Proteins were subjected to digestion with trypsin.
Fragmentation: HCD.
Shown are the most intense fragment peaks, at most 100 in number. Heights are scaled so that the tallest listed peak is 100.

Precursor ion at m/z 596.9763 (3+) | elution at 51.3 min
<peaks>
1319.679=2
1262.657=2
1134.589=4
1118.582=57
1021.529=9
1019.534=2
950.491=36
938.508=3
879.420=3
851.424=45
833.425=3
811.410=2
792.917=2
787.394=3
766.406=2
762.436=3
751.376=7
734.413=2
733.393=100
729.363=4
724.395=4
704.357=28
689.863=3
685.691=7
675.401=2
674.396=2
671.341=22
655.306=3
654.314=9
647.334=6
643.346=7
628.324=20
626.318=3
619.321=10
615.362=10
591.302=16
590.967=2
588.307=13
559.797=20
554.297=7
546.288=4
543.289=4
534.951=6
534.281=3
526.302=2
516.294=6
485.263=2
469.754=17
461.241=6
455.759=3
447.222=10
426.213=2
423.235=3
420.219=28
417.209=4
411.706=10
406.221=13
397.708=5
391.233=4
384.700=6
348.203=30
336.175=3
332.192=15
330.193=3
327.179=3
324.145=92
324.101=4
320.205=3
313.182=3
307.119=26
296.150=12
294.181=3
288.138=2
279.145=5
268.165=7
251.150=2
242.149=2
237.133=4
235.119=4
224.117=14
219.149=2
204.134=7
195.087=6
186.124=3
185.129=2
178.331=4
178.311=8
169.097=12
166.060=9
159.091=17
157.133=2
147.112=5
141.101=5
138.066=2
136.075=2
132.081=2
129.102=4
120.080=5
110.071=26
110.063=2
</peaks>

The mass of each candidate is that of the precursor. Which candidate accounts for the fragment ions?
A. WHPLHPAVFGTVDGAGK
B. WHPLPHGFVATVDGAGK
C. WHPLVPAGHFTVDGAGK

Answer: A
Per candidate, the matched b and y ions number 24 for A, 14 for B and 13 for C.

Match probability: 99%
Marked peaks:
* 110.07 = imm(H)
* 120.08 = imm(F)
* 129.10 = y1-H2O
* 141.10 = int. PA-CO
* 147.11 = y1
* 159.09 = imm(W)
* 169.10 = int. PA
* 186.12 = y2-H2O
* 204.13 = y2
* 235.12 = int. HP
* 251.15 = int. LH
* 268.17 = int. PAV
* 296.15 = a2
* 324.15 = b2
* 332.19 = y4
* 336.18 = b5^2
* 348.20 = int. HPL
* 384.70 = b6^2
* 417.21 = y9-H2O^2
* 420.22 = b7^2
* 426.21 = y9^2
* 447.22 = y5
* 469.75 = b8^2
* 485.26 = int. HPLH
* 516.29 = int. PLHPA
* 534.28 = b4
* 534.95 = y16^3
* 543.29 = b9^2
* 546.29 = y6
* 559.80 = y12^2
* 590.97 = precursor-H2O^3
* 591.30 = precursor-NH3^3
* 615.36 = int. PLHPAV
* 619.32 = y13-H2O^2
* 628.32 = y13^2
* 643.35 = a5
* 647.33 = y7
* 671.34 = b5
* 704.36 = y8
* 729.36 = b13^2
* 733.39 = y15^2
* 792.92 = y16-H2O^2
* 851.42 = y9
* 950.49 = y10
* 1021.53 = y11
* 1118.58 = y12